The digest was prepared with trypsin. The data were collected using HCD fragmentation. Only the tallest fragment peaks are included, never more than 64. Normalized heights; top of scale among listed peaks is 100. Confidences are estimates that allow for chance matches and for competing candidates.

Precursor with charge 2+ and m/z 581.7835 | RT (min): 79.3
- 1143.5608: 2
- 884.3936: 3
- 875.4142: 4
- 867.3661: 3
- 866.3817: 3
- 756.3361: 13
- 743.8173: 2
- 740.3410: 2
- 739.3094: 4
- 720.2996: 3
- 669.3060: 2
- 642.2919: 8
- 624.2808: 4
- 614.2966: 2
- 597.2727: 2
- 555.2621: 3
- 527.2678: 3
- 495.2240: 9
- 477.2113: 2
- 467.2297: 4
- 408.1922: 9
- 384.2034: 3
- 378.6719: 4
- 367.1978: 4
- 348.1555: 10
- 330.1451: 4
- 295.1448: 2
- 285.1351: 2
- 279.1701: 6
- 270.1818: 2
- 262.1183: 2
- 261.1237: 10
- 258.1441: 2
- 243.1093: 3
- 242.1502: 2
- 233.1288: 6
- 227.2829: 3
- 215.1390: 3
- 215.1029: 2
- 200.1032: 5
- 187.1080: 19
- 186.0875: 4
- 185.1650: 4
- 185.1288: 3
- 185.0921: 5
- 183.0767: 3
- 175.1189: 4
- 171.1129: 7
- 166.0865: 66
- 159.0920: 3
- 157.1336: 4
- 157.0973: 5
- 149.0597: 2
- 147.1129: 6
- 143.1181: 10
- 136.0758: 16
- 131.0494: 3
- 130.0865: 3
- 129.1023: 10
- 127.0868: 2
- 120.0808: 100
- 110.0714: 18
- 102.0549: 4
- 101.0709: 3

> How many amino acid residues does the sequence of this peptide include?
Peptide length = 10 residues.

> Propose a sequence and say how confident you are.
SPYFFNAGLF
ID confidence: 0.99
Runners-up: none

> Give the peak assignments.
m/z 166.0865: y(1) +F
m/z 279.1701: y(2) +L
m/z 185.0921: b(2) +SP
m/z 348.1555: b(3) +Y
m/z 495.2240: b(4) +F
m/z 642.2919: b(5) +F
m/z 756.3361: b(6) +N
m/z 884.3936: b(8) +AG
m/z 330.1451: b(3)-H2O
m/z 477.2113: b(4)-H2O
m/z 624.2808: b(5)-H2O
m/z 739.3094: b(6)-NH3
m/z 866.3817: b(8)-H2O
m/z 867.3661: b(8)-NH3
m/z 157.0973: a(2)
m/z 467.2297: a(4)
m/z 614.2966: a(5)
m/z 143.1181: int GL-CO
m/z 171.1129: int GL
m/z 186.0875: int NA
m/z 233.1288: int PY-CO
m/z 242.1502: int AGL
m/z 243.1093: int NAG
m/z 261.1237: int PY
m/z 262.1183: int FN
m/z 295.1448: int FF
m/z 408.1922: int PYF
m/z 555.2621: int PYFF
m/z 669.3060: int PYFFN
m/z 740.3410: int PYFFNA
m/z 120.0808: Imm-F
m/z 136.0758: Imm-Y

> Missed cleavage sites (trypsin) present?
No, none.

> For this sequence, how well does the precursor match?
Against the calculated m/z of 581.7820, the error is +2.5 ppm.